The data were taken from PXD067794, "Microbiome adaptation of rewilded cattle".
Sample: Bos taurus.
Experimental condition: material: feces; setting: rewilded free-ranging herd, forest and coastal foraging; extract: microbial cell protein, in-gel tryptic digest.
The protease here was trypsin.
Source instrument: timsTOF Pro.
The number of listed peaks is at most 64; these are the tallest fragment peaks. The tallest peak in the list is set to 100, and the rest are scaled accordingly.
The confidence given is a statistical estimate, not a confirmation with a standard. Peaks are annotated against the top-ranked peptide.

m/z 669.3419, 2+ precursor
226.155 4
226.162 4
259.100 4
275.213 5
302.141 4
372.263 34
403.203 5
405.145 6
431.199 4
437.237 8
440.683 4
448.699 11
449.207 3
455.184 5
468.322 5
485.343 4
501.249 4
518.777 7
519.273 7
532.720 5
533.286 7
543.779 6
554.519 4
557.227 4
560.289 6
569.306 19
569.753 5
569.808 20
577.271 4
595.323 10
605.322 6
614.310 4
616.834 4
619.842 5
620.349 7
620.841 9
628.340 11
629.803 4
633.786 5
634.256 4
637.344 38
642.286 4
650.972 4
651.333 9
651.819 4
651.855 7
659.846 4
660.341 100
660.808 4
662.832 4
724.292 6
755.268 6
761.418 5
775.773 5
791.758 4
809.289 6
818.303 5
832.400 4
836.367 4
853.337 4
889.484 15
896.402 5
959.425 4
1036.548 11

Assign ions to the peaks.
275.213 = y2+ | 372.263 = y3+ | 485.343 = y4+ | 761.418 = y6+ | 889.484 = y7+ | 1036.548 = y8+ | 518.777 = y8++ | 569.306 = y9++ | 302.141 = b3+ | 449.207 = b4+ | 577.271 = b5+ | 724.292 = b6+ | 853.337 = b7+ | 468.322 = y4-NH3+ | 560.289 = y9-H2O++ | 431.199 = b4-H2O+ | 637.344 = precursor-CH4SO++ | 660.341 = precursor-H2O++ | 226.155 = PK internal | 405.145 = QM[+15.9949]E internal | 519.273 = y8++ isotope | 569.808 = y9++ isotope

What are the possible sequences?
EATFQM[+15.9949]ELPKK (0.99)

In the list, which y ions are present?
y2, y3, y4, y6, y7, y8 and y9.